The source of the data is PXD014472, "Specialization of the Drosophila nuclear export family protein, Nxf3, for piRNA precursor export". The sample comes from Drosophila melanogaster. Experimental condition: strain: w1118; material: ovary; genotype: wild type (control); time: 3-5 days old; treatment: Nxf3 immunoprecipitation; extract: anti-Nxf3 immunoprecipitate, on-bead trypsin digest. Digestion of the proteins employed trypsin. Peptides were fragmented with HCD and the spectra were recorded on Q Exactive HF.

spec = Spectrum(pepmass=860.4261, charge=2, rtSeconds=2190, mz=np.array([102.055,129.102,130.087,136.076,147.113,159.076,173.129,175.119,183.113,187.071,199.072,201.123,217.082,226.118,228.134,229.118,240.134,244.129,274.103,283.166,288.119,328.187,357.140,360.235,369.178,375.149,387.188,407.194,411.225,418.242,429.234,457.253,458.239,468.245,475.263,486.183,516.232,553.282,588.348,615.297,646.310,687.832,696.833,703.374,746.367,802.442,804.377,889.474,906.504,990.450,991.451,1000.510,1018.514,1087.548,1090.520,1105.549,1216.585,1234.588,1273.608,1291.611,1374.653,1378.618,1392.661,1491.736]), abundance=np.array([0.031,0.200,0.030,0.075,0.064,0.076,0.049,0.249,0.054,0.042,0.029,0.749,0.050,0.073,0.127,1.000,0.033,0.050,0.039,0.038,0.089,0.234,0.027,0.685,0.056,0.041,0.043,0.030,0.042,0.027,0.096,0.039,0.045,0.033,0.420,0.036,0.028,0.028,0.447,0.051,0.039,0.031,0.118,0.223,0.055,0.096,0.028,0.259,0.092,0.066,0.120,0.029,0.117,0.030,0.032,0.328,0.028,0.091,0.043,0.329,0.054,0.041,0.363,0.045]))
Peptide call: DLVTGESESVDIN[Deamidated]GKR
Confidence: very strong
PTMs: deamidation on N13
Precursor mass error: +3.1 ppm
Explained intensity: 83%
Bonds covered: 13 of 15
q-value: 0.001
Species: Drosophila melanogaster
Observed mass: 1718.838 Da
Residues whose order the peaks leave open: D1-L2, G14-K15
Assignments: y1 = 175.119, y3 = 360.235, y4 = 475.263, y5 = 588.348, y6 = 703.374, y7 = 802.442, y8 = 889.474, y9 = 1018.514, y10 = 1105.549, y10^2 = 553.282, y11 = 1234.588, y12 = 1291.611, y12^2 = 646.310, y13 = 1392.661, y13^2 = 696.833, y14 = 1491.736, y14^2 = 746.367, b2 = 229.118, b3 = 328.187, b4 = 429.234, b6 = 615.297, y4-H2O = 457.253, y4-NH3 = 458.239, y9-H2O = 1000.510, y11-H2O = 1216.585, y12-H2O = 1273.608, y13-H2O = 1374.653, y13-H2O^2 = 687.832, b4-H2O = 411.225, b5-H2O = 468.245, a2 = 201.123, internal TG = 159.076, internal GE = 187.071, internal ES-H2O = 199.072, internal ES = 217.082, internal GES = 274.103, internal TGE = 288.119, internal TGES = 375.149, internal VTGE = 387.188, immonium E = 102.055